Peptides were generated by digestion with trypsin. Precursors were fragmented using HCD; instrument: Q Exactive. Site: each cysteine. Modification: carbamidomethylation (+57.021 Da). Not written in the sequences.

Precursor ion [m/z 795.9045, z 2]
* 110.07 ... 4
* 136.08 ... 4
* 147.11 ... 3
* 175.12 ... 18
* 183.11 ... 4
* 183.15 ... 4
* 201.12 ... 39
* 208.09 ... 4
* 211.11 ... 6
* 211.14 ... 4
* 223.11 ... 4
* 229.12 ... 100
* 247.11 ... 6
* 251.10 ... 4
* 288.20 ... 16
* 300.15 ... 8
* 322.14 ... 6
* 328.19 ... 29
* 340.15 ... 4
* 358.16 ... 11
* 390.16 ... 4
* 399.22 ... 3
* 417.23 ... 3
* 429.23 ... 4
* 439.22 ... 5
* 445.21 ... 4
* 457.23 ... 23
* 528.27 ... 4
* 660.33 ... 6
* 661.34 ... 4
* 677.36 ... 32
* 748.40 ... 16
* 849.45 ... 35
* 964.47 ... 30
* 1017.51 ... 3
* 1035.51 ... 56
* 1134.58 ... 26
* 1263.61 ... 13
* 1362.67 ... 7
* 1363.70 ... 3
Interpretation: VEVEVADTAPYEIR 99%
Mods: none
Formula: C70H111N17O25
Precursor mass error: +0.5 ppm
Explained intensity: 89%
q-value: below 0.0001
Neutral mass: 1589.794 Da
Fragment annotation: 175.12 is y1, 288.20 is y2, 677.36 is y5, 748.40 is y6, 849.45 is y7, 964.47 is y8, 1035.51 is y9, 1134.58 is y10, 1263.61 is y11, 1362.67 is y12, 229.12 is b2, 328.19 is b3, 457.23 is b4, 660.33 is y5-NH3, 211.11 is b2-H2O, 439.22 is b4-H2O, 201.12 is a2, 429.23 is a4, 300.15 is EVA internal, 340.15 is EVE-H2O internal, 358.16 is EVE internal, 390.16 is PYE internal, 399.22 is VEVA internal, 136.08 is Imm-Y